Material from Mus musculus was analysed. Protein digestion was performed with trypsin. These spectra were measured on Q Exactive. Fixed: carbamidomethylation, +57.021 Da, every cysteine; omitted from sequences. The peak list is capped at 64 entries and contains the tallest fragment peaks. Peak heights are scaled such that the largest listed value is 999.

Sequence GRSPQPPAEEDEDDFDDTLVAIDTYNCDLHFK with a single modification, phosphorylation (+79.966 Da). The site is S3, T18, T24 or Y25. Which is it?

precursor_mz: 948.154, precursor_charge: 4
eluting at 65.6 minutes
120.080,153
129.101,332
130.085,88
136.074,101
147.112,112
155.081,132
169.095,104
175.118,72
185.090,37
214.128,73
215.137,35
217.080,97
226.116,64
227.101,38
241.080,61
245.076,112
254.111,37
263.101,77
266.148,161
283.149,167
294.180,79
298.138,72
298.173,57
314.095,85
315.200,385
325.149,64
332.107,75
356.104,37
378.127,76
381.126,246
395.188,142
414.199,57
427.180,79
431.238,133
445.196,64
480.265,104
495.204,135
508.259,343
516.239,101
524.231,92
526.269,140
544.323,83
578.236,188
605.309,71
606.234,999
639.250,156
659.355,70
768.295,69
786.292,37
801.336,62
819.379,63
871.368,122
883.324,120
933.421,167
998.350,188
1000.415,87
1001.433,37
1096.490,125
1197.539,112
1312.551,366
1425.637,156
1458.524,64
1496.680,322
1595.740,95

Looking at b3+ at 381.126, b5+ at 606.234 and b8+ at 871.368, the match is with S3, not with T18. On the basis of b5+ at 606.234, y10+ at 1312.551 and y12+ at 1496.680, the site that fits is S3, not T24. Modification at S3 explains b5+ at 606.234, y10+ at 1312.551 and y12+ at 1496.680; modification at Y25 does not. So it is S3: GRS[+79.9663]PQPPAEEDEDDFDDTLVAIDTYNCDLHFK.

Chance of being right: 0.99
Fragment annotation: 147.112 y1+ +K | 294.180 y2+ +F | 431.238 y3+ +H | 544.323 y4+ +L | 659.355 y5+ +D | 819.379 y6+ +C | 933.421 y7+ +N | 1096.490 y8+ +Y | 1197.539 y9+ +T | 1312.551 y10+ +D | 1425.637 y11+ +I | 1496.680 y12+ +A | 1595.740 y13+ +V | 214.128 b2+ +GR | 381.126 b3+ +S[+79.9663] | 606.234 b5+ +PQ | 871.368 b8+ +PPA | 1000.415 b9+ +E | 129.101 y1-H2O+ | 130.085 y1-NH3+ | 283.149 b3-H3PO4+ | 508.259 b5-H3PO4+ | 605.309 b6-H3PO4+ | 427.180 b8-H2O++ | 516.239 b10-H3PO4++ | 169.095 internal PA | 215.137 internal TL | 217.080 internal DT | 226.116 internal PQ | 245.076 internal ED | 263.101 internal DF | 266.148 internal PPA | 298.138 internal PAE | 314.095 internal DDT-H2O | 332.107 internal DDT | 378.127 internal DDF | 395.188 internal PPAE | 524.231 internal PPAEE | 120.080 immonium F | 136.074 immonium Y